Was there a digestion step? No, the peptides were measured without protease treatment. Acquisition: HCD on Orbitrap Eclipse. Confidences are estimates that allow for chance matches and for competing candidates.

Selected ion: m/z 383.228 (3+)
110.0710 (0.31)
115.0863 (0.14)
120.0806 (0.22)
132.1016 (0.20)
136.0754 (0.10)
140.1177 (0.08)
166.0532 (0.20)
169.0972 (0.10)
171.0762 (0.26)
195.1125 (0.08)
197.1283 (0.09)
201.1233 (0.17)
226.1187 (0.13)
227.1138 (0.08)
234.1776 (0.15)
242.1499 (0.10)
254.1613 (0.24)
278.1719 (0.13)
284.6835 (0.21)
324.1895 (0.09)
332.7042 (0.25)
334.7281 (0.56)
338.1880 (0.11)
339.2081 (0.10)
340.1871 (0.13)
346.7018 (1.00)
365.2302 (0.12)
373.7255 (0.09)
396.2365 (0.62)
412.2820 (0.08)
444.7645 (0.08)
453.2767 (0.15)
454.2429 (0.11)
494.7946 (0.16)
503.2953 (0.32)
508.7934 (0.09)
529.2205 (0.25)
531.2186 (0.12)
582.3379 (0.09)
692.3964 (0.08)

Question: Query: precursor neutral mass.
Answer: Computed: 1146.662 Da. Method: (m/z − 1.00728) × 3.

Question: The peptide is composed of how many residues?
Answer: 9 amino acid residues.

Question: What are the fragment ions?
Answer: 132.1016 y(1)+; 278.1719 b(4)++; 692.3964 b(5)+; 346.7018 b(5)++; 396.2365 b(6)++; 444.7645 b(7)++; 508.7934 b(8)++; 242.1499 y(2)-H2O+; 340.1871 y(3)-NH3+; 338.1880 b(5)-NH3++; 110.0710 imm. H

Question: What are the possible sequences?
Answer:
- RIREHVPQL (very strong, 99%)